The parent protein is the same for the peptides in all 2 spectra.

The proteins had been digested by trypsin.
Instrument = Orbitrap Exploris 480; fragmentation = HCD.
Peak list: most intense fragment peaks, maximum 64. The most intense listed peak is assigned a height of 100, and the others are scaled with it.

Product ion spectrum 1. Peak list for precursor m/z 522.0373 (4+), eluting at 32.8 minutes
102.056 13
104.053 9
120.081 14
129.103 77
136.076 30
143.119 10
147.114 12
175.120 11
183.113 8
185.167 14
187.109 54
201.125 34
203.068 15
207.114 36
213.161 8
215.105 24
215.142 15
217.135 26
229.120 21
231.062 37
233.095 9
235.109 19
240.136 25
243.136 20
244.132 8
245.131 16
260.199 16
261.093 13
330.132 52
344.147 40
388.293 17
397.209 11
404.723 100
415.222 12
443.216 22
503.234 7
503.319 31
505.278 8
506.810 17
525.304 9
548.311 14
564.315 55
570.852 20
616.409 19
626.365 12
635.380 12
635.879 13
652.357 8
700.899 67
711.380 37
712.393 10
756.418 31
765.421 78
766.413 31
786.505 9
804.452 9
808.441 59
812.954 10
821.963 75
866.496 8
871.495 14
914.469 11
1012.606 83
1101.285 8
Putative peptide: IDDVLEMEKPEGLIDKLK
Chance of being right: 0.99
Ions assigned:
102.056 immonium E
104.053 immonium M
129.103 y1-H2O
147.114 y1
185.167 VL-CO internal
187.109 DV-CO internal
201.125 a2
203.068 DD-CO internal
213.161 VL internal
215.105 DV internal
215.142 LE-CO internal
229.120 b2
231.062 DD internal
233.095 EM-CO internal
243.136 LE internal
244.132 DK internal
260.199 y2
261.093 EM internal
330.132 DDV internal
344.147 b3
388.293 y3
397.209 PEGL internal
415.222 a4
443.216 b4
503.319 y4
506.810 y9(2+)
548.311 y14(3+)
570.852 y10(2+)
616.409 y5
626.365 y11-H2O(2+)
635.380 y11(2+)
635.879 y11(2+) iso1
700.899 y12(2+)
756.418 y13-H2O(2+)
765.421 y13(2+)
786.505 y7
812.954 y14-H2O(2+)
821.963 y14(2+)
871.495 y15(2+)
1012.606 y9

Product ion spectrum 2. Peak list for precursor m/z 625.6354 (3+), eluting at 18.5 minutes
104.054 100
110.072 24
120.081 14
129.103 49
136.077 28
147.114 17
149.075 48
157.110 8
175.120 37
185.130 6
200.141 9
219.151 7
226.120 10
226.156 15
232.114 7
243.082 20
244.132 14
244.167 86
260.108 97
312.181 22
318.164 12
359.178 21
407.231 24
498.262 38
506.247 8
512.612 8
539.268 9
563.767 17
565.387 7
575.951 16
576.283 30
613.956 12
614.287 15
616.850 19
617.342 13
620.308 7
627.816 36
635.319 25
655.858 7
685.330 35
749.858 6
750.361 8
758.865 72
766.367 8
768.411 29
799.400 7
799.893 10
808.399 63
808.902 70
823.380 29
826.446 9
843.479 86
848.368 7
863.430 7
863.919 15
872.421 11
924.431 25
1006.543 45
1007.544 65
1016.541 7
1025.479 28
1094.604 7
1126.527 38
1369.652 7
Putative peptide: MQVFDKTTTGMHWHR
Chance of being right: 0.99
Ions assigned:
104.054 immonium M
110.072 immonium H
120.081 immonium F
157.110 y1-H2O
175.120 y1
232.114 a2
243.082 b2-NH3
244.132 DK internal
260.108 b2
312.181 y2
318.164 y4(2+)
359.178 b3
498.262 y3
506.247 b4
539.268 y13(3+)
563.767 y9(2+)
627.816 y10(2+)
635.319 y4
685.330 y11(2+)
749.858 y12-H2O(2+)
750.361 y12-H2O(2+) iso1
758.865 y12(2+)
766.367 y5
799.400 y13-H2O(2+)
799.893 y13-NH3(2+)
808.399 y13(2+)
808.902 y13(2+) iso1
823.380 y6
863.430 y14-H2O(2+)
863.919 y14-NH3(2+)
872.421 y14(2+)
924.431 y7
1025.479 y8
1126.527 y9
1369.652 y11
Probably mixed in: RPVIVYDYPK/2 at m/z 625.36, with y1 147.114, y2 244.167, y3 407.231, b5 565.387, b7 843.479, b8 1006.543

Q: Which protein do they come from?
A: Menaquinone biosynthesis decarboxylase (C3Y92_10255, A0A4P6HLL4, Solidesulfovibrio carbinolicus).

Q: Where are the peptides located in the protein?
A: IDDVLEMEKPEGLIDKLK (86-103), MQVFDKTTTGMHWHR (175-189).

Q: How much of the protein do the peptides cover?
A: Together they cover 33 out of 481 residues (7%).